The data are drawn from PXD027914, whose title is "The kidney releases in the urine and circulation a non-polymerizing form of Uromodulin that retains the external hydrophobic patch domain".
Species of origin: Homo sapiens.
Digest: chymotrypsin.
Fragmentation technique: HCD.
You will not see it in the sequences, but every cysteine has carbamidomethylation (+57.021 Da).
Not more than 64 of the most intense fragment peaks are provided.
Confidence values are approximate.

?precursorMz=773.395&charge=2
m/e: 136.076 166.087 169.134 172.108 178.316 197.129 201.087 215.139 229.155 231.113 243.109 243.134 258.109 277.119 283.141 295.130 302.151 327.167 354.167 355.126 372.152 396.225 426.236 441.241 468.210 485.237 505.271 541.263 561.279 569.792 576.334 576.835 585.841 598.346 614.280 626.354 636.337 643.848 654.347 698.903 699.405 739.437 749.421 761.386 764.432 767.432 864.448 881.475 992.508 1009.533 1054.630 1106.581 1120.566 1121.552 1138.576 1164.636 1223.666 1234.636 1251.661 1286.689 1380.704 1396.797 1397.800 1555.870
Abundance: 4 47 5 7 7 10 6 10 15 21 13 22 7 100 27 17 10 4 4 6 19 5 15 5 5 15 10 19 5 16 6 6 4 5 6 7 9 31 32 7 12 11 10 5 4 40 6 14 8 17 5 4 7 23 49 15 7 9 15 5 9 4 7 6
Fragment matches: 166.087 = y(1), 295.130 = y(2), 327.167 = b(3), 426.236 = b(4), 541.263 = b(5), 654.347 = b(6), 767.432 = b(7), 881.475 = b(8), 441.241 = b(8)++, 1009.533 = b(9), 505.271 = b(9)++, 1138.576 = b(10), 569.792 = b(10)++, 1251.661 = b(11), 1380.704 = b(12), 277.119 = y(2)-H2O, 636.337 = b(6)-H2O, 749.421 = b(7)-H2O, 864.448 = b(8)-NH3, 992.508 = b(9)-NH3, 1121.552 = b(10)-NH3, 561.279 = b(10)-NH3++, 1234.636 = b(11)-NH3, 626.354 = a(6), 739.437 = a(7), 1223.666 = a(11), 215.139 = int. EI-CO, 243.109 = int. NQ, 243.134 = int. EI, 258.109 = int. QE, 372.152 = int. NQE, 485.237 = int. LNQE
Peptide matches:
1. [-17.0265]-QSKVDLLNQEIEF: 0.99
Molecular formula: C69H108N16O24
Bond coverage: 10 of 12
Protein match: Keratin, type II cytoskeletal 2 epidermal (KRT2, P35908)
Residues: 300-312
Organism: Homo sapiens
Stretches of unproven order: Q1-K3